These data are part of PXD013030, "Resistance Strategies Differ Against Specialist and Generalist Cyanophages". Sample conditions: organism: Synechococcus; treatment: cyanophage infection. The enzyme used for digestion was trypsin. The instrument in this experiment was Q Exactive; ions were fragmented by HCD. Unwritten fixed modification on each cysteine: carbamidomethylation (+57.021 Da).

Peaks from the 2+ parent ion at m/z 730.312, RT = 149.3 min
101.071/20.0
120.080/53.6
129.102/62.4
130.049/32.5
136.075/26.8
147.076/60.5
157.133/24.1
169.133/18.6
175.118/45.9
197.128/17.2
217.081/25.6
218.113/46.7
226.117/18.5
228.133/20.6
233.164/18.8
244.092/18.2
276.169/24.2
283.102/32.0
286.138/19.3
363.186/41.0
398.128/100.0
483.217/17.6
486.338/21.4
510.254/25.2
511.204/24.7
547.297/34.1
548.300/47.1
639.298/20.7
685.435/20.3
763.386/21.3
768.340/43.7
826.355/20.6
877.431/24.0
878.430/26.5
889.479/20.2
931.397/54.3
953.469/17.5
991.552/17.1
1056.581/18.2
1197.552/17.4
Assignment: EGNDLYEEFKES
Probability correct: 90%
Modifications: none | Formula: C63H90N14O26 | Explained intensity: 35% | Termini: one end was not made by the enzyme | Residues the ladder does not order: E1-L5, K10-S12
Ion assignments: 363.186 is y3, 510.254 is y4, 639.298 is y5, 768.340 is y6, 931.397 is y7, 217.081 is y2-H2O, 283.102 is b3-H2O, 398.128 is b4-H2O, 120.080 is immonium F, 136.075 is immonium Y